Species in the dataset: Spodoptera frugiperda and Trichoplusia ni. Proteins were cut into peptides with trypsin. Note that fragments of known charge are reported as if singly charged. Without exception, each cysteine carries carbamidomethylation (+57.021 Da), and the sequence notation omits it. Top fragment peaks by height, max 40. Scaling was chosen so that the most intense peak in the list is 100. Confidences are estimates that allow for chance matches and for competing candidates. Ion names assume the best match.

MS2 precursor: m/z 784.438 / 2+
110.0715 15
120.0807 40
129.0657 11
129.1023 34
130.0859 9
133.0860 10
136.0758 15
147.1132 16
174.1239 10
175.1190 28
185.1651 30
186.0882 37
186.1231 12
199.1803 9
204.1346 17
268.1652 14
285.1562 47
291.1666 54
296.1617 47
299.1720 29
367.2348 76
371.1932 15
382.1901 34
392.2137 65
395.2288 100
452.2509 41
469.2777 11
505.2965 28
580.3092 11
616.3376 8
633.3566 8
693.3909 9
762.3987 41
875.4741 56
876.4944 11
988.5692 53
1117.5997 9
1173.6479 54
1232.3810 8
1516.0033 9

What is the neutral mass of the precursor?
It is 1566.861 Da, since (m/z − 1.00728) × 2 gives that value.

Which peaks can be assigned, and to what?
147.1132: y(1), 204.1346: y(2), 291.1666: y(3), 392.2137: y(4), 505.2965: y(5), 633.3566: y(6), 762.3987: y(7), 988.5692: y(9), 1173.6479: y(11), 296.1617: b(3), 395.2288: b(4), 452.2509: b(5), 580.3092: b(6), 693.3909: b(7), 129.1023: y(1)-H2O, 130.0859: y(1)-NH3, 186.1231: y(2)-H2O, 268.1652: a(3), 367.2348: a(4), 186.0882: internal GQ, 285.1562: internal VGQ, 299.1720: internal GQI, 371.1932: internal IEQ

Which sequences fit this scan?
[-17.0265]-QALVGQIIEQLTSGK
Estimated confidence: 0.99

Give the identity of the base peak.
You are looking at b(4) at m/z 395.2288, which corresponds to the first 4 residues (QALV), charge 1+.

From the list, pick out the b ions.
b3, b4, b5, b6 and b7.